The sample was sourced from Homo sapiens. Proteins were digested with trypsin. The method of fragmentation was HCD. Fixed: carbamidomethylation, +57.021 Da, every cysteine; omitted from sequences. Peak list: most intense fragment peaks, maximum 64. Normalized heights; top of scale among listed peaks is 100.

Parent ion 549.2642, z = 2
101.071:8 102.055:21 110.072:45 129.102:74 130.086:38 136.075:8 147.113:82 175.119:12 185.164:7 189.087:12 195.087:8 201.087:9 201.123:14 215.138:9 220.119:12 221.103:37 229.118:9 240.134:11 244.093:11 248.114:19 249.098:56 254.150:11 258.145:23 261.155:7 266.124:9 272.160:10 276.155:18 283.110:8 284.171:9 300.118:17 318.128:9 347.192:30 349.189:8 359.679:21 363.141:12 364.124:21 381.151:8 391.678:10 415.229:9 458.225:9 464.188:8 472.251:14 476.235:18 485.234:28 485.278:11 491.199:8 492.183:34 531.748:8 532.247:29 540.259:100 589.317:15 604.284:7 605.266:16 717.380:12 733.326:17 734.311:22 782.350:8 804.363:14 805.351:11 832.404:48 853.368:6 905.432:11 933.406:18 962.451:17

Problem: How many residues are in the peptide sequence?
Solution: Length: 9 residues.

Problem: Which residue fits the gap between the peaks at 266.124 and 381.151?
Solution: A residue mass of 115.027, that of aspartate (D), matches the observed gap of 115.027.

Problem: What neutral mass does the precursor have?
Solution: 1096.514 Da. Working: subtract the proton mass 1.00728 from the m/z, then multiply by 2.

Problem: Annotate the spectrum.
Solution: 147.113 = y1 +K; 276.155 = y2 +Q[Deamidated]; 347.192 = y3 +A; 476.235 = y4 +E; 589.317 = y5 +L; 717.380 = y6 +Q; 832.404 = y7 +D; 485.234 = y8++ +H; 266.124 = b2 +QH; 381.151 = b3 +D; 129.102 = y1-H2O; 130.086 = y1-NH3; 258.145 = y2-H2O; 458.225 = y4-H2O; 248.114 = b2-H2O; 249.098 = b2-NH3; 363.141 = b3-H2O; 364.124 = b3-NH3; 491.199 = b4-H2O; 492.183 = b4-NH3; 604.284 = b5-H2O; 605.266 = b5-NH3; 733.326 = b6-H2O; 734.311 = b6-NH3; 804.363 = b7-H2O; 805.351 = b7-NH3; 933.406 = b8-H2O; 101.071 = a1; 540.259 = prec-H2O++; 201.087 = int(EA); 244.093 = int(DQ); 102.055 = immonium E; 110.072 = immonium H

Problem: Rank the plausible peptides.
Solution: QHDQLEAQ[Deamidated]K 99%

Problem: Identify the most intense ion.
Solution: The signal at m/z 540.259 corresponds to prec-H2O++, namely the whole peptide after loss of water.